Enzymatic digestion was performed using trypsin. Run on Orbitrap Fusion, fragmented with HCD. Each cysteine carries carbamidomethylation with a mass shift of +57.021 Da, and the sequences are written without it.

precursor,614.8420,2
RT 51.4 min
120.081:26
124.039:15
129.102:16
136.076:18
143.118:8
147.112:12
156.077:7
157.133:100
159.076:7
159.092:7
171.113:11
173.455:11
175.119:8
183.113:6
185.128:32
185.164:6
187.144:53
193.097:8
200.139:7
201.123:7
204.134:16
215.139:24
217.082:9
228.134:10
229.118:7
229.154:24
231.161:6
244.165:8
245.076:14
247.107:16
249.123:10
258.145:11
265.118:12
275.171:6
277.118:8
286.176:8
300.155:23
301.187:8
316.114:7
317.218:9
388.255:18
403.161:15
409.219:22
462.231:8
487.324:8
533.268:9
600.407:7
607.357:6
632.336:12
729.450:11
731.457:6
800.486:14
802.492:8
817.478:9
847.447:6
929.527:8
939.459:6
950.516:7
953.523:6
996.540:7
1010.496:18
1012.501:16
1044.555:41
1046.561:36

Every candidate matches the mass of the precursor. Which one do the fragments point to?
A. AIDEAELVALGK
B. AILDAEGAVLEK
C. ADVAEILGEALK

Best fit: A
b and y ions with a match: 12 for A, 4 for B and 1 for C.

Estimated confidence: 0.99
Annotation: y1 (147.112), y2 (204.134), y3 (317.218), y4 (388.255), y5 (487.324), y6 (600.407), y7 (729.450), y8 (800.486), y9 (929.527), y10 (1044.555), b2 (185.128), b3 (300.155), y1-H2O (129.102), a2 (157.133), internal-DEA (316.114)